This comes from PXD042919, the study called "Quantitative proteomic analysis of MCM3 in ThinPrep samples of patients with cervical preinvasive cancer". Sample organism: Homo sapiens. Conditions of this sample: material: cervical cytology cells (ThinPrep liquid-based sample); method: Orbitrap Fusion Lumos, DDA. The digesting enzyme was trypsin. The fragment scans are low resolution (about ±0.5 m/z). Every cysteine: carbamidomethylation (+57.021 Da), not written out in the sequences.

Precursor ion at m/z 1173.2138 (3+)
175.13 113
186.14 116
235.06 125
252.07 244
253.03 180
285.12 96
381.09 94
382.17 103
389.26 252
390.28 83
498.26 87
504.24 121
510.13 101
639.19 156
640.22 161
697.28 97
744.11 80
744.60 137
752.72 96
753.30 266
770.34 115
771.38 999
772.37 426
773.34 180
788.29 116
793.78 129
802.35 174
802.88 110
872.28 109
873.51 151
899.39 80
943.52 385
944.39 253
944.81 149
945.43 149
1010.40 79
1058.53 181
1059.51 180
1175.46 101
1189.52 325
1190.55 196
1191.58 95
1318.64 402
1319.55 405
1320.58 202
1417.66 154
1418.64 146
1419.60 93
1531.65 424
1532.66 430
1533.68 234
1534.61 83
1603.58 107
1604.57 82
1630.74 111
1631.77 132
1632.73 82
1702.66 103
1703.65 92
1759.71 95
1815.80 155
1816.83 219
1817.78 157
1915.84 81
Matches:
* NHEEEMKEFSN(deam)QVVGQVNVEMDATPGIDLTR | 0.35
* NHEEEMKEFSNQ(deam)VVGQVNVEMDATPGIDLTR | 0.25
* N(deam)HEEEMKEFSNQVVGQVNVEMDATPGIDLTR | 0.05
Measured neutral mass: 3516.620 Da
Fragment matches, taking the likeliest candidate: {"175.13": "y1 +R", "389.26": "y3 +LT", "504.24": "y4 +D", "771.38": "y7 +PGI", "943.52": "y9 +AT", "1058.53": "y10 +D", "1189.52": "y11 +M", "1318.64": "y12 +E", "1417.66": "y13 +V", "1531.65": "y14 +N", "1630.74": "y15 +V", "1815.80": "y17 +GQ", "252.07": "b2 +NH", "381.09": "b3 +E", "510.13": "b4 +E", "639.19": "b5 +E", "770.34": "b6 +M", "752.72": "b12^2", "1603.58": "b13 +V", "802.35": "b13^2", "1702.66": "b14 +V", "1759.71": "b15 +G", "944.81": "b16^2 +Q", "899.39": "y17-H2O^2", "235.06": "b2-NH3", "1010.40": "b8-NH3", "390.28": "y3+i", "772.37": "y7+i", "1190.55": "y11+i", "1319.55": "y12+i", "1418.64": "y13+i", "1532.66": "y14+i", "1604.57": "b13+i", "1631.77": "y15+i", "1703.65": "b14+i"}